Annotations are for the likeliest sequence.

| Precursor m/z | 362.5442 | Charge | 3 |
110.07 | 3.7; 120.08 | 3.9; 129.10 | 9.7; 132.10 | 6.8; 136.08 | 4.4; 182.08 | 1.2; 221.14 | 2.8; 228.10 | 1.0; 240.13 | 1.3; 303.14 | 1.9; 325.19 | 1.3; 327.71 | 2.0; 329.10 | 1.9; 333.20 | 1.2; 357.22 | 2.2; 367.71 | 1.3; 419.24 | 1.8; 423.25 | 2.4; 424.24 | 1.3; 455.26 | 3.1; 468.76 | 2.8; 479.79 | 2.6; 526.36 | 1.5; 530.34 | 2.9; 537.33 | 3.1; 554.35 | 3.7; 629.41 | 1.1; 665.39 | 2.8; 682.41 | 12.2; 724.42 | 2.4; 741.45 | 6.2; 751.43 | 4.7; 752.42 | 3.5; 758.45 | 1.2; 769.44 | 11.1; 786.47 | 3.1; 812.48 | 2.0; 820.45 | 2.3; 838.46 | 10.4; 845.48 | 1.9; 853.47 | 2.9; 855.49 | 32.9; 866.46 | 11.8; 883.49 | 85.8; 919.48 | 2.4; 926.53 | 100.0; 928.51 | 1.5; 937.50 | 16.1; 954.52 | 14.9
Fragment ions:
- 132.10: y1
- 221.14: b3^2
- 554.35: b4
- 682.41: b5
- 769.44: b6
- 883.49: b7
- 954.52: b8
- 424.24: b3-NH3
- 537.33: b4-NH3
- 665.39: b5-NH3
- 333.20: b5-NH3^2
- 751.43: b6-H2O
- 752.42: b6-NH3
- 866.46: b7-NH3
- 937.50: b8-NH3
- 468.76: b8-H2O^2
- 526.36: a4
- 741.45: a6
- 855.49: a7
- 926.53: a8
Candidate peptides:
#1 RQRLQSNAL: 0.99
Monoisotopic mass: 1084.6101 Da; Share of listed intensity explained: 80%; Backbone bonds with an ion: 6 of 8; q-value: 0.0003; Protein match: Sorting nexin-10 (SNX10, Q9Y5X0); Protein positions: 61-69; Neutral mass: 1084.611 Da; Residues the ladder does not order: R1-R3
Probable second peptide in the scan: KLSEVNKRL [z=3] - y4 530.34, y5 629.41, y6 758.45, y7 845.48

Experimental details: Species: Homo sapiens. Sample conditions: material: primary tumor tissue (colon); clinical group: colorectal adenocarcinoma; extract: HLA class I peptides (W6/32 immunoprecipitation). The peptides under study were measured in the absence of a protease digestion step. Acquired on Orbitrap Ascend.